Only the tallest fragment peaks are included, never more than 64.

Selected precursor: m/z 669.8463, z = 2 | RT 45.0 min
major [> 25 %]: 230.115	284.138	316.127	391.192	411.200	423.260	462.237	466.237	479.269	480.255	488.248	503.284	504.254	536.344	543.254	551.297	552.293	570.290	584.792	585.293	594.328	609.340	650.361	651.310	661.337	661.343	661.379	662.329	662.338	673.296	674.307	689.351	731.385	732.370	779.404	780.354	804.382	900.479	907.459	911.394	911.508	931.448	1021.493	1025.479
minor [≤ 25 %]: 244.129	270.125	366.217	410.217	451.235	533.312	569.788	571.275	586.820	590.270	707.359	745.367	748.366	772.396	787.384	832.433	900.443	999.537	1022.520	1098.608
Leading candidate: GIFNQEVAASFR, very strong, 99%
Mods: none; Molecular formula: C60H91N17O18; Calculated mass: 1337.6728 Da; Bond coverage: 7 of 11; Observed mass: 1337.678 Da
Fragment annotation: y7 = 779.404 | y5 = 551.297 | y6 = 650.361 | prec-NH3++ = 661.337 | y9 = 1021.493 | y8 = 907.459 | y10++ 13C = 585.293 | b5-NH3 = 543.254 | y10++ = 584.792 | y4 = 480.255 | y4-H2O = 462.237 | int AAS = 230.115

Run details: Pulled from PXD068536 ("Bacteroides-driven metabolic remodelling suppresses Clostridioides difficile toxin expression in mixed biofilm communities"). The sample was taken from Phocaeicola dorei CL02T00C15. Sample conditions: strain: CL02T00C15; medium: SAB+ broth. Proteins were cut into peptides with trypsin. Mass spectrometer: timsTOF Pro.